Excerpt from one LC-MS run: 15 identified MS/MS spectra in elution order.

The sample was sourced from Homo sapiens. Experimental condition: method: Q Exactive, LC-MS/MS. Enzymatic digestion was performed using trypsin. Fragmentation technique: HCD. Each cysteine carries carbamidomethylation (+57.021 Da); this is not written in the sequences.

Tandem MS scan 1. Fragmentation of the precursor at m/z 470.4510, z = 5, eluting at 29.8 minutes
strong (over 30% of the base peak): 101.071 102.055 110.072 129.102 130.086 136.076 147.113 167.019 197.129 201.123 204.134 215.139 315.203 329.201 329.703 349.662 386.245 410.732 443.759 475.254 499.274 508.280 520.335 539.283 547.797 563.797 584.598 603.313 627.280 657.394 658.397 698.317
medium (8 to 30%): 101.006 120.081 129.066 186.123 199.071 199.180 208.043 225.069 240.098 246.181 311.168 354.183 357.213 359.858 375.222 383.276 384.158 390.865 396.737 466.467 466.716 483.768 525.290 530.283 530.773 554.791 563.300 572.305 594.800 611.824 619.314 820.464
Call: LLRHHYEQQQEDLARNLGK 99%
Calculated mass: 2347.2145 Da | Bonds covered: 13 of 18
Annotation: imm Q at 101.071 | imm E at 102.055 | imm H at 110.072 | y1-18 at 129.102 | y1-17 at 130.086 | imm Y at 136.076 | y1 at 147.113 | y2-18 at 186.123 | a2 at 199.180 | y2 at 204.134 | b5(2+) at 329.201 | y6(2+) at 329.703 | b8(3+) at 359.858 | b3 at 383.276 | y7(2+) at 386.245 | b6(2+) at 410.732 | y8(2+) at 443.759 | b7(2+) at 475.254 | y9-18(2+) at 499.274 | y9(2+) at 508.280 | b4 at 520.335 | b8-17(2+) at 530.773 | b8(2+) at 539.283 | y10-18(2+) at 563.300 | y10-17(2+) at 563.797 | y10(2+) at 572.305 | b9-17(2+) at 594.800 | b9(2+) at 603.313 | b5 at 657.394 | y6 at 658.397 | b6 at 820.464

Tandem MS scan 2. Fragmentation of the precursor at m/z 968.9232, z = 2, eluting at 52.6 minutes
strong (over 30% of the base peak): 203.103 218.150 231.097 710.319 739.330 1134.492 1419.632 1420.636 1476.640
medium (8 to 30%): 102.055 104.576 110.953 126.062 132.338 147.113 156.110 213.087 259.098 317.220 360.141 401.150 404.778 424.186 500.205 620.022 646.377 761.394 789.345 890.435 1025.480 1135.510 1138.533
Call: TEETGPGMDEEDSELVAK 99%
Calculated mass: 1935.8255 Da | Bonds covered: 10 of 17
Annotation: imm E at 102.055 | y1 at 147.113 | a2 at 203.103 | b2-18 at 213.087 | y2 at 218.150 | b2 at 231.097 | y3 at 317.220 | b3 at 360.141 | int PGMD at 401.150 | b5-18 at 500.205 | y6 at 646.377 | y13(2+) at 710.319 | y7 at 761.394 | y15(2+) at 789.345 | y8 at 890.435 | y13 at 1419.632 | y13 13C at 1420.636 | y14 at 1476.640

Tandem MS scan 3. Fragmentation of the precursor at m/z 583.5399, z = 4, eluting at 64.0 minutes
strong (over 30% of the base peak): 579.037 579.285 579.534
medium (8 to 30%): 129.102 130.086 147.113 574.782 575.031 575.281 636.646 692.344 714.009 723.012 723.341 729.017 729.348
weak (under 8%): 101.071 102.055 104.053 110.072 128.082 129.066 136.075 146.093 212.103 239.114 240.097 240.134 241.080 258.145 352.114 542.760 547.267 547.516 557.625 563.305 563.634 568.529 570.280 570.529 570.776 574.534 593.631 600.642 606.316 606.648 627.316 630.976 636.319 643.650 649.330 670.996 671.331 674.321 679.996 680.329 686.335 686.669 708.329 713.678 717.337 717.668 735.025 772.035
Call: QQEEEAERLRRIQEEMEK 90%
Calculated mass: 2330.1285 Da | Bonds covered: 6 of 17
Annotation: a1 at 101.071 | imm E at 102.055 | imm M at 104.053 | y1-18 at 129.102 | y1-17 at 130.086 | y1 at 147.113 | b2-18 at 239.114 | b2-17 at 240.097 | y2-18 at 258.145 | y13(3+) at 563.305 | y13(3+) 13C at 563.634 | parent-18(4+) at 579.037 | parent-17(4+) at 579.285 | parent-17(4+) 13C at 579.534 | y14(3+) at 606.316 | y14(3+) 13C at 606.648 | y15(3+) at 649.330 | y16(3+) at 692.344 | b17(3+) at 729.017 | b17(3+) 13C at 729.348 | y17(3+) at 735.025

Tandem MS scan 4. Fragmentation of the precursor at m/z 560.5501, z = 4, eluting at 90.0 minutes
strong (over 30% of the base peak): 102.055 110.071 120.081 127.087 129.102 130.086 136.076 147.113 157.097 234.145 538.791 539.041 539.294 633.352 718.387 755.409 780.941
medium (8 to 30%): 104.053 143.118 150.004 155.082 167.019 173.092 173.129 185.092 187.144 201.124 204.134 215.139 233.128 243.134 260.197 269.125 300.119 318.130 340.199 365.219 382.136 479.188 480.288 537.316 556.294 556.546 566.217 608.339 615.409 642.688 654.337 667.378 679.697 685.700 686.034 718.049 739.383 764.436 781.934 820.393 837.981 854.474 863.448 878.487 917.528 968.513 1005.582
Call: SPEDHIGAVLERAKPEYISK 90%
Calculated mass: 2238.1644 Da | Bonds covered: 8 of 19
Annotation: imm E at 102.055 | imm H at 110.071 | y1-18 at 129.102 | y1-17 at 130.086 | imm Y at 136.076 | y1 at 147.113 | a2 at 157.097 | b2 at 185.092 | y2 at 234.145 | int EDH at 382.136 | int PEDH at 479.188 | y19(4+) at 538.791 | y19(4+) 13C at 539.041 | y19(4+) 13C2 at 539.294 | parent-17(4+) at 556.294 | parent-17(4+) 13C at 556.546 | b5 at 566.217 | y17(3+) at 642.688 | y11(2+) at 667.378 | y18(3+) at 685.700 | y18(3+) 13C at 686.034 | y19(3+) at 718.049 | y19(3+) 13C at 718.387 | y14(2+) at 780.941

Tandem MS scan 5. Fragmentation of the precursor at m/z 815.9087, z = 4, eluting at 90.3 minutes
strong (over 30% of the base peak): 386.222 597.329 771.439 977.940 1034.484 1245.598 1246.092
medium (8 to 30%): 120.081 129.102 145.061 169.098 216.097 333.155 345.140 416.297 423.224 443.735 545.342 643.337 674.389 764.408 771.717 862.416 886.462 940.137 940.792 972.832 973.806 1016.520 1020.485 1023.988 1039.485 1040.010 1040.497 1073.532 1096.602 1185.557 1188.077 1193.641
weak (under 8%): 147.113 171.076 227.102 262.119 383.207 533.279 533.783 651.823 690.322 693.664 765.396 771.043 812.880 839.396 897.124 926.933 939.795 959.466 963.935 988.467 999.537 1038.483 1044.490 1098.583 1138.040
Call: SGAEVEAGDAAERRAPEEELPPLDPEEIRK 90%
Calculated mass: 3259.5957 Da | Bonds covered: 14 of 29
Annotation: y1-18 at 129.102 | b2 at 145.061 | y1 at 147.113 | int AP at 169.098 | b3 at 216.097 | int PE at 227.102 | b4 at 345.140 | y6(2+) at 386.222 | y3 at 416.297 | int PPLD at 423.224 | y7(2+) at 443.735 | y4 at 545.342 | y10(2+) at 597.329 | y5 at 674.389 | y6 at 771.439 | y7 at 886.462 | y25(3+) at 939.795 | y25(3+) 13C at 940.137 | y26(3+) at 972.832 | b19(2+) at 977.940 | y8 at 999.537 | b20(2+) at 1034.484 | y9 at 1096.602 | b23(2+) at 1188.077 | y10 at 1193.641 | b24(2+) at 1245.598 | b24(2+) 13C at 1246.092

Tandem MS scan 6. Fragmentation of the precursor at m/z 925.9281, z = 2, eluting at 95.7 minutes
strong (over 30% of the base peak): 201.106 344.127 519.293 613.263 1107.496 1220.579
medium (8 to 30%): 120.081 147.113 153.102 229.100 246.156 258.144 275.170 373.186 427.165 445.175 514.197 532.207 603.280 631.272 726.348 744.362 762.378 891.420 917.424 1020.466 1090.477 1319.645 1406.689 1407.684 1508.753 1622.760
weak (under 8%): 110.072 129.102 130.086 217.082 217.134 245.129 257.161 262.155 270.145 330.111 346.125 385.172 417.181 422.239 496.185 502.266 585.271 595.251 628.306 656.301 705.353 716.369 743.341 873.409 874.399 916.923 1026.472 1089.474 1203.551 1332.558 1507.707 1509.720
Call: PMDTSVLSEEGGEPFQK 99%
Calculated mass: 1849.8404 Da | Bonds covered: 14 of 16
Annotation: imm F at 120.081 | y1-18 at 129.102 | y1-17 at 130.086 | y1 at 147.113 | a2 at 201.106 | int DT at 217.082 | int PF-28 at 217.134 | b2 at 229.100 | int PF at 245.129 | y2-18 at 257.161 | y2-17 at 258.144 | y2 at 275.170 | b3 at 344.127 | int SEE at 346.125 | int PFQ at 373.186 | a4 at 417.181 | y3 at 422.239 | b4-18 at 427.165 | b4 at 445.175 | y4-17 at 502.266 | b5-18 at 514.197 | y4 at 519.293 | b5 at 532.207 | a6 at 603.280 | b6-18 at 613.263 | b6 at 631.272 | y6 at 705.353 | a7 at 716.369 | b7-18 at 726.348 | b7 at 744.362 | y7 at 762.378 | y8-18 at 873.409 | y8-17 at 874.399 | y8 at 891.420 | parent-18(2+) at 916.923 | parent-18(2+) 13C at 917.424 | y9 at 1020.466 | b10 at 1089.474 | y10-17 at 1090.477 | y10 at 1107.496 | y11-17 at 1203.551 | y11 at 1220.579 | y12 at 1319.645 | b13 at 1332.558 | y13 at 1406.689 | y13 13C at 1407.684 | y15 at 1622.760

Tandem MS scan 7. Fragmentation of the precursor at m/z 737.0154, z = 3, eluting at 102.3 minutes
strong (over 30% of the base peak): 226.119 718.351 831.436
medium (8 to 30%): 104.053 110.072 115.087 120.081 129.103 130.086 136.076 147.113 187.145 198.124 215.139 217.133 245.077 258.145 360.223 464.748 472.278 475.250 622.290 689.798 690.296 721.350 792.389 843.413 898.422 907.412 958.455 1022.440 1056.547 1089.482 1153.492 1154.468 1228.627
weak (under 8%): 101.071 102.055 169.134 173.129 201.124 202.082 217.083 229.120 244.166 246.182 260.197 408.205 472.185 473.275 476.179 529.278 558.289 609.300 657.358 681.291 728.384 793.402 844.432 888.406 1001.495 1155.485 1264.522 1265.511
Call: VFRAEDLPQMDDAVM[Oxidation]DNVK 99%
Calculated mass: 2208.0191 Da | Bonds covered: 13 of 18
Annotation: imm Q at 101.071 | imm E at 102.055 | imm M at 104.053 | imm F at 120.081 | y1-18 at 129.103 | y1-17 at 130.086 | y1 at 147.113 | int PQ-28 at 198.124 | int ED-28 at 217.083 | int PQ at 226.119 | y4-18(2+) at 229.120 | int ED at 245.077 | y2 at 246.182 | y3 at 360.223 | b8(2+) at 464.748 | int PQMD at 472.185 | y4 at 475.250 | int VM[Oxidation]DN at 476.179 | y5-64 at 558.289 | y5 at 622.290 | y6-64 at 657.358 | y12-17(2+) at 681.291 | y12(2+) at 689.798 | y12(2+) 13C at 690.296 | b6 at 718.351 | y6 at 721.350 | y7 at 792.389 | b7 at 831.436 | y8 at 907.412 | y9 at 1022.440 | b9 at 1056.547 | y10-64 at 1089.482 | y10 at 1153.492 | y11-17 at 1264.522

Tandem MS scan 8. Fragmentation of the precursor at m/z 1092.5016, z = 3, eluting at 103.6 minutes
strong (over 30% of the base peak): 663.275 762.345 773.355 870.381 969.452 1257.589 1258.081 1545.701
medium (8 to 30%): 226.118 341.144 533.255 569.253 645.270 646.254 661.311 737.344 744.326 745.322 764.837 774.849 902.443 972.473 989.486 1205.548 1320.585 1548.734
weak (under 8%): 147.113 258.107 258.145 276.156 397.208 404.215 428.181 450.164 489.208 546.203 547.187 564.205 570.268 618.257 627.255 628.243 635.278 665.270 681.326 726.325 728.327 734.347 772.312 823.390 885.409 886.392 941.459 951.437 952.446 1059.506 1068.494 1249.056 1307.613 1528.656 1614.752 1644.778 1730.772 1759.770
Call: SSM[Oxidation]QNVVPIGEGDSVDVPQDSESQLQEQEK 99%
Calculated mass: 3274.4783 Da | Bonds covered: 17 of 29
Annotation: y1 at 147.113 | int PQ at 226.118 | b3-64 at 258.107 | y2-18 at 258.145 | y2 at 276.156 | int PQD at 341.144 | int PIGE at 397.208 | y3 at 404.215 | b4 at 450.164 | int M[Oxidation]QNV at 489.208 | y4 at 533.255 | b5-18 at 546.203 | b5-17 at 547.187 | b5 at 564.205 | int PIGEGD at 569.253 | a6 at 635.278 | b6-18 at 645.270 | b6-17 at 646.254 | y5 at 661.311 | b6 at 663.275 | a7 at 734.347 | b7-18 at 744.326 | b7-17 at 745.322 | b7 at 762.345 | y13-17(2+) at 764.837 | y13(2+) at 773.355 | y7 at 902.443 | b9 at 972.473 | y8 at 989.486 | y10 at 1205.548 | y23-17(2+) at 1249.056 | y23(2+) at 1257.589 | y23(2+) 13C at 1258.081 | y11 at 1320.585 | y13-17 at 1528.656 | y13 at 1545.701 | y14 at 1644.778 | b17 at 1730.772 | y15 at 1759.770

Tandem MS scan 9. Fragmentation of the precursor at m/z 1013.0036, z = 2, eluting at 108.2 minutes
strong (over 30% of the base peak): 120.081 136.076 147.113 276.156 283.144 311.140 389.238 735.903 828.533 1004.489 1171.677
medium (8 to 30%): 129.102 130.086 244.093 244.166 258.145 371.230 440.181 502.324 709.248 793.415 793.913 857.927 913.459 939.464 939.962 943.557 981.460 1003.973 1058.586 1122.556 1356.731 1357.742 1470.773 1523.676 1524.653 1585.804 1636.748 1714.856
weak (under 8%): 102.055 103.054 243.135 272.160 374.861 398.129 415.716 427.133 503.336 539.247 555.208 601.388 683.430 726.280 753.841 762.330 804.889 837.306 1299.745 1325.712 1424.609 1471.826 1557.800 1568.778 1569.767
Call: FYEDNGQLDDARVILEK 99%
Calculated mass: 2023.9851 Da | Bonds covered: 15 of 16
Annotation: imm E at 102.055 | imm F at 120.081 | y1-18 at 129.102 | y1-17 at 130.086 | imm Y at 136.076 | y1 at 147.113 | int LE at 243.135 | y2-18 at 258.145 | y2 at 276.156 | a2 at 283.144 | b2 at 311.140 | y3-18 at 371.230 | y3 at 389.238 | b3 at 440.181 | y4 at 502.324 | b4 at 555.208 | y5 at 601.388 | b6-17 at 709.248 | b6 at 726.280 | y13(2+) at 735.903 | b13-17(2+) at 753.841 | b13(2+) at 762.330 | y14(2+) at 793.415 | y7 at 828.533 | b7-17 at 837.306 | y15(2+) at 857.927 | y16(2+) at 939.464 | b16(2+) at 939.962 | y8 at 943.557 | parent-17(2+) at 1004.489 | y9 at 1058.586 | y10 at 1171.677 | y11 at 1299.745 | y12 at 1356.731 | y12 13C at 1357.742 | b12 at 1424.609 | y13 at 1470.773 | b13 at 1523.676 | y14-17 at 1568.778 | y14 at 1585.804 | b14 at 1636.748 | y15 at 1714.856

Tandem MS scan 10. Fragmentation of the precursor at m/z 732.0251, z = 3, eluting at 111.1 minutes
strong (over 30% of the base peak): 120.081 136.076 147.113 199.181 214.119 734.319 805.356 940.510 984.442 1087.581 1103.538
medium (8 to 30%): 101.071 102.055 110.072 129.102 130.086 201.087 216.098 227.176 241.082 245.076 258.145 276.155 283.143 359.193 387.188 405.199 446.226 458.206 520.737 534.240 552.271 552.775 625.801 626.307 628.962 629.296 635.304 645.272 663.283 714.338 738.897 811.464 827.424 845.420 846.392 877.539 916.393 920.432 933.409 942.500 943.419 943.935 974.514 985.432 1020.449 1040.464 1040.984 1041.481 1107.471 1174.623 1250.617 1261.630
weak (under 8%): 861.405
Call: LLEDRLAEFSSQAAEEEEK 99%
Calculated mass: 2193.0437 Da | Bonds covered: 14 of 18
Annotation: imm Q at 101.071 | imm E at 102.055 | imm F at 120.081 | y1-18 at 129.102 | y1-17 at 130.086 | y1 at 147.113 | a2 at 199.181 | int AE at 201.087 | int SQ at 216.098 | b2 at 227.176 | int ED at 245.076 | y2-18 at 258.145 | y2 at 276.155 | y3-18 at 387.188 | y3 at 405.199 | y8-18(2+) at 458.206 | y4 at 534.240 | y5-18 at 645.272 | y5 at 663.283 | y6 at 734.319 | y7 at 805.356 | b7 at 811.464 | y8-17 at 916.393 | y8 at 933.409 | b8 at 940.510 | y17(2+) at 984.442 | y9 at 1020.449 | y18(2+) at 1040.984 | y18(2+) 13C at 1041.481 | b9 at 1087.581 | y10 at 1107.471 | b10 at 1174.623 | b11 at 1261.630

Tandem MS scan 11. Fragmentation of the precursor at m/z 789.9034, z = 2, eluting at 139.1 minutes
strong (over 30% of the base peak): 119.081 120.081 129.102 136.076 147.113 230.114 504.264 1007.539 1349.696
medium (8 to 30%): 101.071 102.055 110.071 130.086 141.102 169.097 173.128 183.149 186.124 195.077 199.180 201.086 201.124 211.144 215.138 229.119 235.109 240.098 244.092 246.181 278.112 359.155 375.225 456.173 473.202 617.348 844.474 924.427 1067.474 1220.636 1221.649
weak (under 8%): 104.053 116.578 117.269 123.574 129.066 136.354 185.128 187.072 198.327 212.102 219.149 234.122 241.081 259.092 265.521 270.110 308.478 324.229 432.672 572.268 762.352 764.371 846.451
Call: TQENVYNIIEEVK 99%
Calculated mass: 1577.7937 Da | Bonds covered: 10 of 12
Annotation: imm Q at 101.071 | imm E at 102.055 | y1-18 at 129.102 | y1-17 at 130.086 | imm Y at 136.076 | y1 at 147.113 | int EV-28 at 201.124 | b2-18 at 212.102 | int EV at 229.119 | b2 at 230.114 | int EE-18 at 241.081 | int EN at 244.092 | y2 at 246.181 | int EE at 259.092 | int YN at 278.112 | b3 at 359.155 | y3 at 375.225 | b4-17 at 456.173 | b4 at 473.202 | y4 at 504.264 | b5 at 572.268 | y5 at 617.348 | y7 at 844.474 | y8 at 1007.539 | y10 at 1220.636 | y10 13C at 1221.649 | y11 at 1349.696

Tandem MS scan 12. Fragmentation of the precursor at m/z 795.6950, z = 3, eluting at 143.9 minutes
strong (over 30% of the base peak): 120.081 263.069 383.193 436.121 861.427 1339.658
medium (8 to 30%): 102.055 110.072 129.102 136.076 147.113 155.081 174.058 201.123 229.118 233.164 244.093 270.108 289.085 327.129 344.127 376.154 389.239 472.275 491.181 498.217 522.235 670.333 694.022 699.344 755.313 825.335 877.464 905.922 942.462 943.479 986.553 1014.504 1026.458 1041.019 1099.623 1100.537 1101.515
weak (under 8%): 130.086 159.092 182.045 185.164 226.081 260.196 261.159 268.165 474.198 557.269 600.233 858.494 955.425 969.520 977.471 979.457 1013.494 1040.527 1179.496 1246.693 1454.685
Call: [Acetyl]-MDM[Oxidation]LDPGLDPAASATAAAAASHDK 99%
Calculated mass: 2384.0624 Da | Bonds covered: 12 of 23
Annotation: imm H at 110.072 | y1-18 at 129.102 | y1-17 at 130.086 | y1 at 147.113 | b1 at 174.058 | int PGL at 268.165 | int DPG at 270.108 | b2 at 289.085 | int DM[Oxidation]L at 376.154 | int LDPG at 383.193 | b3 at 436.121 | int DM[Oxidation]LD at 491.181 | y5 at 557.269 | b5-64 at 600.233 | y15(2+) at 670.333 | y7 at 699.344 | y19(2+) at 861.427 | y10 at 942.462 | y11 at 1013.494 | y12 at 1100.537 | y15 at 1339.658 | y16 at 1454.685

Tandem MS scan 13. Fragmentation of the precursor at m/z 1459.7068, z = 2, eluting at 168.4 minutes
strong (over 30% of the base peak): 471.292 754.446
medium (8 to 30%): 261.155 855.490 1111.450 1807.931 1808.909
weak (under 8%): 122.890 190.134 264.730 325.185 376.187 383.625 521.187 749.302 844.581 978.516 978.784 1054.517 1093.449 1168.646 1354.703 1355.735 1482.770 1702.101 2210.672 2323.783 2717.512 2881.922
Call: VEFDEEFSGAPVEGAGEEALTPSVPINK 90%
Calculated mass: 2917.3869 Da | Bonds covered: 10 of 27
Annotation: y2 at 261.155 | int PIN at 325.185 | b3 at 376.187 | y4 at 471.292 | int EFDE at 521.187 | b6 at 749.302 | y7 at 754.446 | y8 at 855.490 | b10-18 at 1093.449 | b10 at 1111.450 | y11 at 1168.646 | y13 at 1354.703 | y15 at 1482.770 | y18 at 1807.931

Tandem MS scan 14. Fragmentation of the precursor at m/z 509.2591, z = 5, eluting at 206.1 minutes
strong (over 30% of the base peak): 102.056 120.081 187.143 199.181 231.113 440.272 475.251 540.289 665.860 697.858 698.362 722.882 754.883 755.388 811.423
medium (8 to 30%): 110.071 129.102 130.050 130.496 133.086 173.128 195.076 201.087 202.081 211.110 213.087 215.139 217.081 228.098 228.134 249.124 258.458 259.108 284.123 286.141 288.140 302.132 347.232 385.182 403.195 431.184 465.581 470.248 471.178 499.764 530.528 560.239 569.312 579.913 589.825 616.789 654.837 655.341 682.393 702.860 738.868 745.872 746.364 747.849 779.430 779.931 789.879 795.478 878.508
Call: EFETAETLLNSEVHM[Oxidation]LLEHRK 90%
Calculated mass: 2541.2533 Da | Bonds covered: 9 of 20
Annotation: a1 at 102.056 | imm H at 110.071 | imm F at 120.081 | y1-18 at 129.102 | y5(3+) at 228.134 | a2 at 249.124 | b2-18 at 259.108 | int ETA-18 at 284.123 | int ETA at 302.132 | y3 at 440.272 | y11(3+) at 465.581 | y8(2+) at 540.289 | b5-18 at 560.239 | y4 at 569.312 | y9(2+) at 589.825 | y11-64(2+) at 665.860 | y5 at 682.393 | y11(2+) at 697.858 | y11(2+) 13C at 698.362 | y12-64(2+) at 722.882 | y12-18(2+) at 745.872 | y12-17(2+) at 746.364 | y12(2+) at 754.883 | y12(2+) 13C at 755.388 | y13-64(2+) at 779.430 | y13-64(2+) 13C at 779.931 | y6 at 795.478 | y13(2+) at 811.423

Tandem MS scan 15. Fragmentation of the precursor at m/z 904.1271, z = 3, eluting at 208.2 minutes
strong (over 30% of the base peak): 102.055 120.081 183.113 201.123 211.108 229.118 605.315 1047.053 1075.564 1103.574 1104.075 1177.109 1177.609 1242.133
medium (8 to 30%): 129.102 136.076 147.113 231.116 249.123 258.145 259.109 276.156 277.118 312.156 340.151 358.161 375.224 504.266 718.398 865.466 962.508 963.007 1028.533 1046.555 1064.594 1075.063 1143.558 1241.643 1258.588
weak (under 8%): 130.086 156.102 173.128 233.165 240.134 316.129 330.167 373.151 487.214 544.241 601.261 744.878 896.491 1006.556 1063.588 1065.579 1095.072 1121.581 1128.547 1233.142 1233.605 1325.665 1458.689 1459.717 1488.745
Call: EVEFGGPAPRVLSLDDYFITEVEK 99%
Calculated mass: 2709.3538 Da | Bonds covered: 17 of 23
Annotation: a1 at 102.055 | imm F at 120.081 | y1-18 at 129.102 | y1-17 at 130.086 | imm Y at 136.076 | y1 at 147.113 | a2 at 201.123 | b2-18 at 211.108 | b2 at 229.118 | int EF-28 at 249.123 | y2-18 at 258.145 | int EF-18 at 259.109 | y2 at 276.156 | int EF at 277.118 | a3 at 330.167 | b3-18 at 340.151 | b3 at 358.161 | y3 at 375.224 | b4-18 at 487.214 | y4 at 504.266 | b5-18 at 544.241 | b6-18 at 601.261 | y5 at 605.315 | y6 at 718.398 | y7 at 865.466 | y16(2+) at 962.508 | y16(2+) 13C at 963.007 | y8 at 1028.533 | y18(2+) at 1046.555 | y18(2+) 13C at 1047.053 | y19(2+) at 1075.063 | y19(2+) 13C at 1075.564 | y20(2+) at 1103.574 | y20(2+) 13C at 1104.075 | b11-18 at 1121.581 | y9 at 1143.558 | y21(2+) at 1177.109 | y21(2+) 13C at 1177.609 | y10 at 1258.588 | y12 at 1458.689